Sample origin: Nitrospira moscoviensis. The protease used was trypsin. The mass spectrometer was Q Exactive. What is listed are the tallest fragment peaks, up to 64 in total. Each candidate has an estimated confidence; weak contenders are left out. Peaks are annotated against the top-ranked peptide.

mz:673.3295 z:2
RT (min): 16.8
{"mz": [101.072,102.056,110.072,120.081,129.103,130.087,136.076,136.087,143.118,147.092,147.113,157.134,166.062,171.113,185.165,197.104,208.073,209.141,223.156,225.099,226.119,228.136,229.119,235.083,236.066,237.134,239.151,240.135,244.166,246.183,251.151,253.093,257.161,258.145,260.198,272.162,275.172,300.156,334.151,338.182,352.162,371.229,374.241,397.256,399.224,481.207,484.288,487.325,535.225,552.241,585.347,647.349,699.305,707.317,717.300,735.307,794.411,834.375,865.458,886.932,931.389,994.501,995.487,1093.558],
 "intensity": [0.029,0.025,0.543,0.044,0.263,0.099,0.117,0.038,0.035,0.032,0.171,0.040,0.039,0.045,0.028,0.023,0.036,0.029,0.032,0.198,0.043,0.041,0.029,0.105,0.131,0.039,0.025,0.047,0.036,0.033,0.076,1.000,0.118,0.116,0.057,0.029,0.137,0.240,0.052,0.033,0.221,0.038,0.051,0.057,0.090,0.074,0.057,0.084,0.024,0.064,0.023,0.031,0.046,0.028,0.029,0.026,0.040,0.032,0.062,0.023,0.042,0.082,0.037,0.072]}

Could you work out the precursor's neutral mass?
The expression (m/z − 1.00728) × 2 evaluates to 1344.644 Da.

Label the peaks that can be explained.
147.113 (y1), 260.198 (y2), 397.256 (y3), 484.288 (y4), 647.349 (y5), 794.411 (y6), 865.458 (y7), 994.501 (y8), 1093.558 (y9), 253.093 (b2), 352.162 (b3), 481.207 (b4), 552.241 (b5), 699.305 (b6), 129.103 (y1-H2O), 130.087 (y1-NH3), 235.083 (b2-H2O), 334.151 (b3-H2O), 931.389 (b8-H2O), 225.099 (a2), 209.141 (HV-CO internal), 223.156 (HL-CO internal), 229.119 (VE internal), 237.134 (HV internal), 251.151 (HL internal), 300.156 (VEA internal), 338.182 (SHL internal), 102.056 (immonium E), 110.072 (immonium H), 120.081 (immonium F), 136.076 (immonium Y)

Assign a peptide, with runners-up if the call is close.
DHVEAFYSHLK, probability 0.99

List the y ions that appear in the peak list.
y1, y2, y3, y4, y5, y6, y7, y8 and y9.

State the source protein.
Tetratricopeptide repeat protein (NITMOv2_3816, A0A0K2GGZ1), residues 36 to 46.

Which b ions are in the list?
b2, b3, b4, b5 and b6.